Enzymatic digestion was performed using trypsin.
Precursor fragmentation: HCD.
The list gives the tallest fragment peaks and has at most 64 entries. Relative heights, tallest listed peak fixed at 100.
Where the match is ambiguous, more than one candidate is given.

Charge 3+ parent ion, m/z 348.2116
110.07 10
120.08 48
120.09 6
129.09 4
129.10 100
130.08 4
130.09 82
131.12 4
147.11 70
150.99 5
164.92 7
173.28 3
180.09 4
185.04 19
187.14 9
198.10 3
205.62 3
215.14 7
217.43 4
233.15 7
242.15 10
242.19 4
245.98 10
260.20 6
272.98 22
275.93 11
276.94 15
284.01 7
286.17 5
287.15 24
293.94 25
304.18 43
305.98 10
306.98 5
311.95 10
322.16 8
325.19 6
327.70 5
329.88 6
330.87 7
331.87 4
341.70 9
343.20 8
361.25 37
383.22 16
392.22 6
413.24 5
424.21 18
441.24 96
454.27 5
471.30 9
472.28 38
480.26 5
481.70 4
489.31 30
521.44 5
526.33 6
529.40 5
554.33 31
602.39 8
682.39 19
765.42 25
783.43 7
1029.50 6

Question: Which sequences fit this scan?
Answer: FRHLQTLK
Probability: 0.99

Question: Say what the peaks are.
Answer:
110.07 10 imm(H)
120.08 48 imm(F)
120.09 6 unassigned
129.09 4 unassigned
129.10 100 y1-H2O
130.08 4 unassigned
130.09 82 y1-NH3
131.12 4 unassigned
147.11 70 y1
150.99 5 unassigned
164.92 7 unassigned
173.28 3 unassigned
180.09 4 unassigned
185.04 19 unassigned
187.14 9 TL-CO internal
198.10 3 unassigned
205.62 3 unassigned
215.14 7 TL internal
217.43 4 unassigned
233.15 7 unassigned
242.15 10 LQ internal
242.19 4 y2-H2O
245.98 10 unassigned
260.20 6 y2
272.98 22 unassigned
275.93 11 unassigned
276.94 15 unassigned
284.01 7 unassigned
286.17 5 b2-H2O
287.15 24 b2-NH3
293.94 25 unassigned
304.18 43 b2
305.98 10 unassigned
306.98 5 unassigned
311.95 10 unassigned
322.16 8 unassigned
325.19 6 LQT-H2O internal
327.70 5 unassigned
329.88 6 unassigned
330.87 7 unassigned
331.87 4 unassigned
341.70 9 b5 2+
343.20 8 LQT internal
361.25 37 y3
383.22 16 b6-H2O 2+
392.22 6 b6 2+
413.24 5 a3
424.21 18 b3-NH3
441.24 96 b3
454.27 5 unassigned
471.30 9 y4-H2O
472.28 38 y4-NH3
480.26 5 HLQT internal
481.70 4 unassigned
489.31 30 y4
521.44 5 unassigned
526.33 6 a4
529.40 5 unassigned
554.33 31 b4
602.39 8 y5
682.39 19 b5
765.42 25 b6-H2O
783.43 7 b6
1029.50 6 unassigned